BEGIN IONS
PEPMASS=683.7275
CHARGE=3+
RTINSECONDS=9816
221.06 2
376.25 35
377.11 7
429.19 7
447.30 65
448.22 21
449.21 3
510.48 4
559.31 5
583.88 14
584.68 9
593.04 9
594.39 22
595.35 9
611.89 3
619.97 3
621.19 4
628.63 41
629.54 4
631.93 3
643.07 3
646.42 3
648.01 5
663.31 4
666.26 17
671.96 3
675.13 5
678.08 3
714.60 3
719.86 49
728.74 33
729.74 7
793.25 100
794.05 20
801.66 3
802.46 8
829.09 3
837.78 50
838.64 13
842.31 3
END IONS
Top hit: (tmt)-LYFSLTTEALSFAK(tmt)
Probability: 0.90
Calculated mass: 2048.1600 Da; Precursor mass error: +0.3 ppm; Intensity explained: 69%; Bond coverage: 5 of 13; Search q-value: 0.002; Residues whose order the peaks leave open: L1-E8, L10-S11
Fragment matches:
376.25,y_1
447.30,y_2
594.39,y_3
593.04,b_8++
628.63,b_9++
728.74,b_11++
837.78,b_13++
429.19,y_2-H2O
663.31,y_4-H2O
583.88,b_8-H2O++
793.25,b_12-H2O++
377.11,y_1 isotope
448.22,y_2 isotope
595.35,y_3 isotope

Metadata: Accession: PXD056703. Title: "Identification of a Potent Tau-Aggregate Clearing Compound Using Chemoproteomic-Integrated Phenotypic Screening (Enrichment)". This sample is of Homo sapiens origin. Recorded for this sample: strain: SH-SY5Y; material: cell lysate; extract: streptavidin enrichment of probe-labelled proteins. Peptides were generated by digestion with trypsin. The measurements used Orbitrap Fusion Lumos as the mass spectrometer and CID for fragmentation. Low-resolution MS/MS; allow 0.5 m/z on fragment masses.